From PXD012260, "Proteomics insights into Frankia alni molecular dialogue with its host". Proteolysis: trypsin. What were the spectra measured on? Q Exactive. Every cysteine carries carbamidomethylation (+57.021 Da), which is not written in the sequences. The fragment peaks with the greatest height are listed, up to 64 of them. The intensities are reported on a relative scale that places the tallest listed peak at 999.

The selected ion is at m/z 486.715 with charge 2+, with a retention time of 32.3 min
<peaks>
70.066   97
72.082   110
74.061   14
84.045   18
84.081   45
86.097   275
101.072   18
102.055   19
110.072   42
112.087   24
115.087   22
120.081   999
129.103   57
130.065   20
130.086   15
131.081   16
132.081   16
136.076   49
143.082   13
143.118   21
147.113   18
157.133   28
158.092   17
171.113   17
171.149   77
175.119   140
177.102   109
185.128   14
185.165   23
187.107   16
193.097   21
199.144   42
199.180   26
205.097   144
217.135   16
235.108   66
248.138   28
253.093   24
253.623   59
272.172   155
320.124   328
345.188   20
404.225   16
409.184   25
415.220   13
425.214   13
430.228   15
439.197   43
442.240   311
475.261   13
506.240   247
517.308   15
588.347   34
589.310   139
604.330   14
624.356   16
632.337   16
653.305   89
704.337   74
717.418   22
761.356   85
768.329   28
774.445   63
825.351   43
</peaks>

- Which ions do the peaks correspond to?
  175.119 y1 +R, 409.184 y3 +SM[Oxidation], 506.240 y4 +P, 253.623 y4^2+, 653.305 y5 +F, 768.329 y6 +D, 825.351 y7 +G, 205.097 b2 +FG, 320.124 b3 +D, 158.092 y1-17, 345.188 y3-64, 442.240 y4-64, 589.310 y5-64, 704.337 y6-64, 761.356 y7-64, 177.102 a2, 70.066 Imm-P, 112.087 Imm-R-17, 120.081 Imm-F

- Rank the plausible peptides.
  FGDFPSM[Oxidation]R
Conf.: 99%
Further peaks fit a co-eluting peptide: VVSVALSAAR (2+), giving 199.144 b2, 404.225 y4, 517.308 y5, 588.347 y6, 774.445 y8